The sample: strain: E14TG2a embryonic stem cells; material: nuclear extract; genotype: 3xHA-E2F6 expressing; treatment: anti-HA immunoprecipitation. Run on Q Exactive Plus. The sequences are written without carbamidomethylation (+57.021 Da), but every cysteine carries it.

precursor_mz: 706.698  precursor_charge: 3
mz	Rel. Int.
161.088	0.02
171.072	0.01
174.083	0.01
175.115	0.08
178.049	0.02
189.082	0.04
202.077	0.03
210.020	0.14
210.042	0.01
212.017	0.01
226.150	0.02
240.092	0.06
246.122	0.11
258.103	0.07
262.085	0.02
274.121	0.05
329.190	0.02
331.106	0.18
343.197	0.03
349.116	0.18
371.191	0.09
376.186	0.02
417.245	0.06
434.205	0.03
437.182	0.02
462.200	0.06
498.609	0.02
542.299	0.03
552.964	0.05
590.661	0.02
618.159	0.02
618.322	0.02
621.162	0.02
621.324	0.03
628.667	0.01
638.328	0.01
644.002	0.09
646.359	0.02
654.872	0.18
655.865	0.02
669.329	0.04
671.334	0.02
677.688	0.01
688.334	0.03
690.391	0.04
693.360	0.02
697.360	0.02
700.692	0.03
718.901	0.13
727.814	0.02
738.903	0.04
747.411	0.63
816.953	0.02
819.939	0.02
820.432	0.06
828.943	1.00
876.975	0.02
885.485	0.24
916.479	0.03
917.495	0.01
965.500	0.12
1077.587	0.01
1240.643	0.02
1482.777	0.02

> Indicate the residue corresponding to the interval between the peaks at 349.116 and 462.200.
The difference is 113.084, which corresponds to leucine or isoleucine (L/I), residue mass 113.084.

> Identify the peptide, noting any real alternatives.
STCIYGGAPKGPQIRDLER (prob. 99%)

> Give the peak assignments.
828.943 (y15(2+)); 747.411 (y14(2+)); 885.485 (y16(2+)); 654.872 (y11(2+)); 331.106 (b3-H2O); 349.116 (b3); 718.901 (y13(2+)); 965.500 (y17(2+)); 246.122 (CI-CO internal); 644.002 (y17(3+)); 417.245 (y3); 820.432 (y15-NH3(2+)); 462.200 (b4); 274.121 (CI internal); 690.391 (y12(2+)); 738.903 (y14-NH3(2+)); 434.205 (a4); 542.299 (y9(2+)); 700.692 (p-H2O(3+)); 646.359 (y11-NH3(2+)); 226.150 (PK internal); 819.939 (y15-H2O(2+)); 590.661 (y16(3+)); 262.085 (TC internal); 876.975 (y16-NH3(2+)); 437.182 (CIY internal); 677.688 (y18(3+))